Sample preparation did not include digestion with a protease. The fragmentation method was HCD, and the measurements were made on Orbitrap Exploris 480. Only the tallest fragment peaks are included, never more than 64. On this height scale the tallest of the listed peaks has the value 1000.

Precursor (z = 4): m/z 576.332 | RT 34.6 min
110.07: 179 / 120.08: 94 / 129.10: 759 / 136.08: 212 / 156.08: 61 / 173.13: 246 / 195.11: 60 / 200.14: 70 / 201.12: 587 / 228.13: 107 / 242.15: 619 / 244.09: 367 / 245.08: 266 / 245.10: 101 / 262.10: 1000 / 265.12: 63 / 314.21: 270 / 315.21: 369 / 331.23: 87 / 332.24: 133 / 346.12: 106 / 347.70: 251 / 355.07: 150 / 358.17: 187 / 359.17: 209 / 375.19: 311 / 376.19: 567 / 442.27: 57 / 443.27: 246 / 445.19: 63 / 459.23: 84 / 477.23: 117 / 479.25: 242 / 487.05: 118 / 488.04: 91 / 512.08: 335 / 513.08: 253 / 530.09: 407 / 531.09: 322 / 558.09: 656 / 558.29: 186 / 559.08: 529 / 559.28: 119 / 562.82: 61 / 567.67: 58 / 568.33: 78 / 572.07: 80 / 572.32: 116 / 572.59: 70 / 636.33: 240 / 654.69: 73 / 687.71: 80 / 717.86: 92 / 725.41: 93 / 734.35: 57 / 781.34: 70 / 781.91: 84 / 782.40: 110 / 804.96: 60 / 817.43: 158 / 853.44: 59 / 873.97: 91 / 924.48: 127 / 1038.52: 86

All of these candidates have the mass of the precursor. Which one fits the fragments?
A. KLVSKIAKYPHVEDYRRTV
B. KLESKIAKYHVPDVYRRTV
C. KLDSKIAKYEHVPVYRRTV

A, which is KLVSKIAKYPHVEDYRRTV.

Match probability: 99%
Ion assignments: 110.07 is imm. H | 136.08 is imm. Y | 201.12 is y2-H2O | 347.70 is y5++ | 572.07 is precursor-NH3++++ | 572.32 is precursor-NH3++++ 13C | 636.33 is y10++ | 654.69 is y16+++ | 687.71 is y17+++ | 717.86 is y11++ | 725.41 is y18+++ | 781.91 is y12++ | 804.96 is b14++ | 817.43 is y13++ | 873.97 is y14++